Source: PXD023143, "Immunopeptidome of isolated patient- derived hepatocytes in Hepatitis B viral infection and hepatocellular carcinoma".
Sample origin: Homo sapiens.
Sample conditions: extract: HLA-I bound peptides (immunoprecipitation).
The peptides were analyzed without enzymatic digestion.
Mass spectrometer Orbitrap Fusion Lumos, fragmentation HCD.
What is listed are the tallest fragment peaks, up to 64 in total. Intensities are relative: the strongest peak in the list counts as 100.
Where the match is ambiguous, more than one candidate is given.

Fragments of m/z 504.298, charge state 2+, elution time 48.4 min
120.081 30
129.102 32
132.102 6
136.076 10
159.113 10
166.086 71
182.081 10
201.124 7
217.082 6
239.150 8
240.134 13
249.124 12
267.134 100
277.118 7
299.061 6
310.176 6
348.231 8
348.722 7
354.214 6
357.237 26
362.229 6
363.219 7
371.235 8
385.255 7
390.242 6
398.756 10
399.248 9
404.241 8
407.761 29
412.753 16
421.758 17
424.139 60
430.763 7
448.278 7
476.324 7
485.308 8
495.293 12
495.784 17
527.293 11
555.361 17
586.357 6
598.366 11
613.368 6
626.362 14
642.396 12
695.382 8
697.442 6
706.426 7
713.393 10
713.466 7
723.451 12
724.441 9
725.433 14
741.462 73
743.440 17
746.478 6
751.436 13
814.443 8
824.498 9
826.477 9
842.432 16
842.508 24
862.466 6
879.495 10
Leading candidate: KQKGLSVTF
Conf.: confident, 99%
Alternatives: nothing close
Elemental formula: C46H78N12O13; Calculated mass: 1006.5811 Da; Bond coverage: 7 of 8; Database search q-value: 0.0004; Protein's organism: Homo sapiens
What each peak is:
- immonium F, 120.081
- y1, 166.086
- internal-LS, 201.124
- b2-H2O, 239.150
- b2-NH3, 240.134
- y2-H2O, 249.124
- y2, 267.134
- b7-H2O++, 362.229
- b7++, 371.235
- b3, 385.255
- b8-H2O++, 412.753
- b8++, 421.758
- prec-H2O++, 495.293
- prec-NH3++, 495.784
- b5, 555.361
- b6, 642.396
- a7, 713.466
- b7-H2O, 723.451
- b7-NH3, 724.441
- b7, 741.462
- y7, 751.436
- b8-H2O, 824.498
- b8, 842.508
- y8-NH3, 862.466
- y8, 879.495